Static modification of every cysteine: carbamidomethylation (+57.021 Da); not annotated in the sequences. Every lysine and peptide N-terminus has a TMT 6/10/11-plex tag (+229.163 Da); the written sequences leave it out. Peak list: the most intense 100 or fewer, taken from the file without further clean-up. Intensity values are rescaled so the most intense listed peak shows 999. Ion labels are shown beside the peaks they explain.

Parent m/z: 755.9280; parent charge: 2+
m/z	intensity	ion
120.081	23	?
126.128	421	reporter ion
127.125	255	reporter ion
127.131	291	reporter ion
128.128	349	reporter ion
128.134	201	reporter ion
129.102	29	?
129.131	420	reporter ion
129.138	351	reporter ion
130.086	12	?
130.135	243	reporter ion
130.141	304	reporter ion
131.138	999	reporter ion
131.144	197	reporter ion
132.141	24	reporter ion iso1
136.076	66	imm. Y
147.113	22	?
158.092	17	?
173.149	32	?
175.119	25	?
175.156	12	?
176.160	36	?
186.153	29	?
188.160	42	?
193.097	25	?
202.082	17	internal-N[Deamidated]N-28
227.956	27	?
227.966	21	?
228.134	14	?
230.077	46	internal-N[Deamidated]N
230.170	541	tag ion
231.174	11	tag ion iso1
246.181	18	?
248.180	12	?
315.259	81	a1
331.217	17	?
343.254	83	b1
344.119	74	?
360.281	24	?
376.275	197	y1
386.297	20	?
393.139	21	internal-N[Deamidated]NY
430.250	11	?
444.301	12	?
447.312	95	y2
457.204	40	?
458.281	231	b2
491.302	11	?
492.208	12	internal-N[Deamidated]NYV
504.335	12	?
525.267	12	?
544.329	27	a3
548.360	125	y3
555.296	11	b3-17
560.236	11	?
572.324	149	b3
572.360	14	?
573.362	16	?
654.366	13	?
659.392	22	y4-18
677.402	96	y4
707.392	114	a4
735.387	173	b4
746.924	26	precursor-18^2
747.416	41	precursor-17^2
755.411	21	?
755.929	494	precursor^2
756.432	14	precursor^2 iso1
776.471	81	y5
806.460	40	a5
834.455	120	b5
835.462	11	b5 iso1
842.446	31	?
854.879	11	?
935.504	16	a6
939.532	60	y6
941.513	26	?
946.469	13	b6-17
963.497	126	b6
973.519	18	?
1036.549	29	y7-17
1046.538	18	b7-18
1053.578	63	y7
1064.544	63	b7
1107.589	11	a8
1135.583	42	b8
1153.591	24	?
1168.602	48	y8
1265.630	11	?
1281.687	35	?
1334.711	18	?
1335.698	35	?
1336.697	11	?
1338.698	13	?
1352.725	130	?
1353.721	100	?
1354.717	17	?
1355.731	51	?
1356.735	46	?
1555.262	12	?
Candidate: LN[Deamidated]NYVETAK - 99%
Mods: deamidation on N2 | Calculated mass: 1509.8445 Da | Backbone bonds with an ion: 8 of 8 | Precursor neutral mass: 1509.841 Da | Order taken from the database: none

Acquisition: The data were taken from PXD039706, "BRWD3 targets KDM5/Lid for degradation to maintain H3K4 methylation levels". Sample source (organism): Drosophila melanogaster. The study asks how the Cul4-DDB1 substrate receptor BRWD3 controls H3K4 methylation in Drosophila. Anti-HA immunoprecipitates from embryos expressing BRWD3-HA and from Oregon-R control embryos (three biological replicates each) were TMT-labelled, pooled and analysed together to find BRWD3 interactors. Experimental condition: material: embryos; time: 18-24 h after egg laying; extract: anti-HA immunoprecipitation; mixed conditions: BRWD3-HA IP and Oregon-R control IP, 3 replicates each. The digest was prepared with trypsin. Spectra were recorded on Orbitrap Fusion using HCD fragmentation.